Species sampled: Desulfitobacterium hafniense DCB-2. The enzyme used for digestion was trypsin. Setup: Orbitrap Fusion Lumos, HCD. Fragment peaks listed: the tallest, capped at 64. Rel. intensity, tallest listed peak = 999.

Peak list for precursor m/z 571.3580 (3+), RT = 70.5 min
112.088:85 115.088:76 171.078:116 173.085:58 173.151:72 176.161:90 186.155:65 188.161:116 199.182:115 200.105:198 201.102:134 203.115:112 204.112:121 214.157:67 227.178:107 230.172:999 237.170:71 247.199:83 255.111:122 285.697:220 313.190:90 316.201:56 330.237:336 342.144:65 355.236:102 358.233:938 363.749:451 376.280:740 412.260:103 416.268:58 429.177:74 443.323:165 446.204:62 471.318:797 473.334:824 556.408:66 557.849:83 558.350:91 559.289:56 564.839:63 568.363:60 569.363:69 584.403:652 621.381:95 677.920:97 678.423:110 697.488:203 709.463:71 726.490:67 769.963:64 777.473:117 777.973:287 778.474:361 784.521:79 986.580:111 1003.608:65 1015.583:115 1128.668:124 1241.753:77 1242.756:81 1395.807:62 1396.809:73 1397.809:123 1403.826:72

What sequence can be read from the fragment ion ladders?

The neutral mass of the precursor (m/z 571.3580, 3+) is 1711.052 Da.

Reading the y ions from the C-terminus, with water plus a proton (19.018) as the start:
y1 376.280: +357.262 = K(+229.16)
y2 473.334: +97.054 = P
y4 726.490: +253.156 = possibly P + R (order not shown)
y(n) 1015.583: +289.093 = possibly C(+57.02) + E (order not shown)
y(n) 1128.668: +113.085 = L/I
y(n) 1241.753: +113.085 = L/I
Last y -> MH+ (whole peptide): 470.31 = possibly L/I + Q, after taking off the terminal +229.16 (order not shown)

Stepping through the b ions from the N-terminus, beginning from a proton (1.007):
b1 358.233: +357.226 = Q with the terminal +229.16
b2 471.318: +113.085 = L/I
b3 584.403: +113.085 = L/I
b4 697.488: +113.085 = L/I
b5 784.521: +87.033 = S
b7 986.580: +202.059 = possibly A + M, or D + S (order not shown)

The steps fix (tmt)-QLLLS(202.059 Da)(253.156 Da)PK(tmt), where a mass stands for residues that they leave open. Leu and Ile weigh the same, so both are written L.

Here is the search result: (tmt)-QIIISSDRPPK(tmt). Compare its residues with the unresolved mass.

SD accounts for the 202.059 gap (calc. 202.059).
RP accounts for the 253.156 gap (calc. 253.154).
The peptide's calculated mass is 1711.040 Da.

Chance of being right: 99%
Interpreted peaks:
intact tag 230.172
b1 358.233
y2 473.334
b2 471.318
y1 376.280
b3 584.403
y4++ 363.749
a1 330.237
y3++ 285.697
b4 697.488
a2 443.323
y8 1128.668
y7 1015.583
int. II-CO 199.182
b7 986.580
y10++ 13C 678.423
int. II 227.178
y5-H2O++ 412.260
y4-NH3++ 355.236
y10++ 677.920
y9++ 621.381
R-NH3 immonium 112.088
y9 13C 1242.756
b5 784.521
y9 1241.753
y2++ 237.170
y4-NH3 709.463
y4 726.490
a3 556.408
y8++ 564.839
int. SSDR 446.204